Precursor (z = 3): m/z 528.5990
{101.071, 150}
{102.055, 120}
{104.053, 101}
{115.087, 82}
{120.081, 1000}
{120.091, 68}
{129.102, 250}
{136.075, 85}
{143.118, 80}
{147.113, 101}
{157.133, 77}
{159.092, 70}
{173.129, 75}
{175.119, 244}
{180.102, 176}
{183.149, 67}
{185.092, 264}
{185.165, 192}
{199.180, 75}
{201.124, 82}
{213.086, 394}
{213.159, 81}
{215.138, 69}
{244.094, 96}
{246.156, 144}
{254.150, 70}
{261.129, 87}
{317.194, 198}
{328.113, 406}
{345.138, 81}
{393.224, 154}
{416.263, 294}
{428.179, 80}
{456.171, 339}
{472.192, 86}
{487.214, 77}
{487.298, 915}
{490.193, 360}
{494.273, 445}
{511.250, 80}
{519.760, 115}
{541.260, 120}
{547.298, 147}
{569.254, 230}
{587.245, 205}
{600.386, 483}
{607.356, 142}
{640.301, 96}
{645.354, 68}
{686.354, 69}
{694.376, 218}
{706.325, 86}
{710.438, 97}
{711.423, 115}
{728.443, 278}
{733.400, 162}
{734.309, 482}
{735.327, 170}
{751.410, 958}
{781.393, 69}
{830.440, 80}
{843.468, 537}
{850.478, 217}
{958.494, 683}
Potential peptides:
  IM(+15.99)NDPFVGSLTFAR, probability 0.99
Modifications: oxidation on M2 | Chemical formula: C71H110N18O21S | Share of listed intensity explained: 37% | Backbone bonds with an ion: 11 of 13 | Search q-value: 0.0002 | Neutral mass: 1582.775 Da
Ion assignments:
  104.05 imm. M
  120.08 imm. F
  175.12 y1+
  246.16 y2+
  261.13 b2+
  393.22 y3+
  472.19 b4-H2O+
  490.19 b4+
  494.27 y4+
  587.25 b5+
  607.36 y5+
  694.38 y6+
  706.33 a6+
  733.40 y7-H2O+
  734.31 b6+
  751.41 y7+
  850.48 y8+

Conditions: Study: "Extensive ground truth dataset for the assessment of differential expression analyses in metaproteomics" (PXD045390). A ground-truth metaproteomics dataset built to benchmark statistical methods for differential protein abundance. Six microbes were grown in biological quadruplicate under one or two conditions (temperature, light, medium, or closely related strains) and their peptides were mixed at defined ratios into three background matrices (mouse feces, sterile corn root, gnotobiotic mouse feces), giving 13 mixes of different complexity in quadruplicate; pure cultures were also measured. Digestion protease: trypsin. Instrument = Orbitrap Exploris 480; fragmentation = HCD.